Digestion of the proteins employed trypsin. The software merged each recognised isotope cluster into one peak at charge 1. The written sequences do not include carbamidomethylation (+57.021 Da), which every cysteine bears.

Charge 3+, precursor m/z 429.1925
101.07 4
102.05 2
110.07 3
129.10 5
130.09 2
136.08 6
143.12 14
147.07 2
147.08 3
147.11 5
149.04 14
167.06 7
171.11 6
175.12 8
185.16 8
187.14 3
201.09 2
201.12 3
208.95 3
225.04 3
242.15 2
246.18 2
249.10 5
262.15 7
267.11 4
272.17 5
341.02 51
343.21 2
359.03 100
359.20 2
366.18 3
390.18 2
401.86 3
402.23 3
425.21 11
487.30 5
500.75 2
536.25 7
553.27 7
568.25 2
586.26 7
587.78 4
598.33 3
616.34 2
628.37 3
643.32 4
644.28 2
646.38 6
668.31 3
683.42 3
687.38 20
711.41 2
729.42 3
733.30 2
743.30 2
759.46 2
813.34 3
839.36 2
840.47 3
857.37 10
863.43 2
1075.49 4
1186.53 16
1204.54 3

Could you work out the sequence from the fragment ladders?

With a charge of 3+, the precursor at m/z 429.1925 amounts to 1284.556 Da as a neutral molecule.

y ladder, starting at 19.018 for water plus a proton, read from the C-terminus:
y1 175.12: +156.10 = R
y2 262.15: +87.03 = S
y3 425.21: +163.06 = Y
y4 553.27: +128.06 = Q
Going from the last y ion to the whole peptide (MH+): 732.29 = an unresolved gap

b ladder as read from the N-terminus, with a proton (1.007) as the base:
b2 267.11: +266.10 = a gap that fits E + H (order open)
b3 366.18: +99.07 = V
b5 586.26: +220.08 = a gap that fits G + Y (order open)
b6 733.30: +147.04 = M(+15.99)

These singly charged ions give only part of the sequence: [gap 266.10]V[gap 220.08]M[Oxidation]QYSR.

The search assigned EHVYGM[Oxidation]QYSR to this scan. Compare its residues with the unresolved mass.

EH accounts for the 266.10 gap (calc. 266.102).
YG accounts for the 220.08 gap (calc. 220.085).
The whole peptide comes to 1284.556 Da, against 1284.556 measured.

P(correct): 99%
Peaks accounted for: 175.12: y(1) +R; 262.15: y(2) +S; 425.21: y(3) +Y; 553.27: y(4) +Q; 267.11: b(2) +EH; 366.18: b(3) +V; 586.26: b(5) +YG; 733.30: b(6) +M[Oxidation]; 536.25: y(4)-NH3; 249.10: b(2)-H2O; 568.25: b(5)-H2O; 102.05: a(1); 101.07: Imm-Q; 110.07: Imm-H; 136.08: Imm-Y